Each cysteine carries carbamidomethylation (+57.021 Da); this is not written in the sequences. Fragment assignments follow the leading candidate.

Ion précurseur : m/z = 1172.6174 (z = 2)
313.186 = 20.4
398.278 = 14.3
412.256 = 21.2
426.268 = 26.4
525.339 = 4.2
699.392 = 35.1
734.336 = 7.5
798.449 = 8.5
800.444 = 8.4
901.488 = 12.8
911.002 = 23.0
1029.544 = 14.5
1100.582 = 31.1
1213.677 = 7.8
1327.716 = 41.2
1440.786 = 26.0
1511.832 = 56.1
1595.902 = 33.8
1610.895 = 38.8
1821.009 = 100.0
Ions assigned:
| m/z | ion |
|---|---|
| 313.186 | int. LAQ |
| 412.256 | int. ALNL |
| 699.392 | y5 |
| 734.336 | b7 |
| 800.444 | y6 |
| 901.488 | y7 |
| 1029.544 | y8 |
| 1100.582 | y9 |
| 1213.677 | y10 |
| 1327.716 | y11 |
| 1440.786 | y12 |
| 1511.832 | y13 |
| 1610.895 | y14 |
Best candidate: ALGDDYVVALNLAQTTPQWLR (confidence 99%)
Elemental formula: C106H166N28O32
Bonds covered: 10 of 20
Species: Pseudomonas putida
Measured neutral mass: 2343.220 Da
Order not fixed by the main ion series: A1-V7, P17-R21

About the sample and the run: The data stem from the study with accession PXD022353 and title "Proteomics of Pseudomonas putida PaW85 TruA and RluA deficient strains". The sample under study is from Pseudomonas putida KT2440. Sample details: strain: PaW85 (KT2440 isogenic); material: whole cells; genotype: rluA deletion; medium: M9 glucose + casamino acids; time: mid-log phase. Digestion: trypsin. MS instrument: LTQ Orbitrap XL.